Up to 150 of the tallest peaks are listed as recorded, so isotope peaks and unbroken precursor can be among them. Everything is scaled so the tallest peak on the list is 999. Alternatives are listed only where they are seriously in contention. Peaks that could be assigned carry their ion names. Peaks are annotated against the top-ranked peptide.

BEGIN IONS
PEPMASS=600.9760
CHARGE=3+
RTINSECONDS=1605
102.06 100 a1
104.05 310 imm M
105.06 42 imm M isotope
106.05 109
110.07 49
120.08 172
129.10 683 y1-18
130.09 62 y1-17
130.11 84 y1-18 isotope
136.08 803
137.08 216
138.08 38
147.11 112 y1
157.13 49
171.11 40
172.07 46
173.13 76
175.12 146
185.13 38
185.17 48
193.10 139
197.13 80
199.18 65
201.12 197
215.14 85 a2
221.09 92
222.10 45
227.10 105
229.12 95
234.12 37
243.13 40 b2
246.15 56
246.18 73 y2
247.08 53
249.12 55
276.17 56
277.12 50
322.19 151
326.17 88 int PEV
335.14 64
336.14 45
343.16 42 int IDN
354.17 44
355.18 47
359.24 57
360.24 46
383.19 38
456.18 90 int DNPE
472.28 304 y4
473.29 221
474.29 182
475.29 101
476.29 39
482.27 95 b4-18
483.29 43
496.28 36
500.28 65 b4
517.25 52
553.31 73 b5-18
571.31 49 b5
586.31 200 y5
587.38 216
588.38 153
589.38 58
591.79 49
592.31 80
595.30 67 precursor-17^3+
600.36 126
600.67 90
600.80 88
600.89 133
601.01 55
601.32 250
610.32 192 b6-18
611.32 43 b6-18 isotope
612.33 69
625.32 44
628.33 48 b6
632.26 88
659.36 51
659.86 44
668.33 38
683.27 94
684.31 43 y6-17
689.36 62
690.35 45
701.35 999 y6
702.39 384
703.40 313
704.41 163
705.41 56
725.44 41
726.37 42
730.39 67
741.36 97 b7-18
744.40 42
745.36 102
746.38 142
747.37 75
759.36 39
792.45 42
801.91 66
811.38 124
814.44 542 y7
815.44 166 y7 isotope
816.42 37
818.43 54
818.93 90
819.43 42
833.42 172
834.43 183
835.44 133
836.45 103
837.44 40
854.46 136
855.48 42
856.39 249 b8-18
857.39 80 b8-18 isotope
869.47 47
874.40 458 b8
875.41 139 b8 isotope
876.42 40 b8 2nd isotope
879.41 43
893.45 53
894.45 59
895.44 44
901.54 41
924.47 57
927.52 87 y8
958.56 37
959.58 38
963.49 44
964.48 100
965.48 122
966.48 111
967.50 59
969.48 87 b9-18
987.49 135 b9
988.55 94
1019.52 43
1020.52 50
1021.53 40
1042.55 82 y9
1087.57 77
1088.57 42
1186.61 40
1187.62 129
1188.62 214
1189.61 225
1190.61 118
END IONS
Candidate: ELKEAGMDLIDNPEVK (prob. 99%)
Mods: none
Formula: C77H129N19O28S
Precursor error: +4.8 ppm
Share of listed intensity explained: 37%
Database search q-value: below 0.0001
From protein: TATA-box-binding protein (tbp, Q6M0L3)
Taxon: Methanococcus maripaludis
Order taken from the database: E1-L2, K3-E4, P13-E14

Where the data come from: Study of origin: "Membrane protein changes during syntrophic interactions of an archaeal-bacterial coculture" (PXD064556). Species in the dataset: Nitratidesulfovibrio vulgaris str. Hildenborough and Methanococcus maripaludis S2. The digesting enzyme was trypsin. Precursors were fragmented using HCD; instrument: Orbitrap Exploris 480.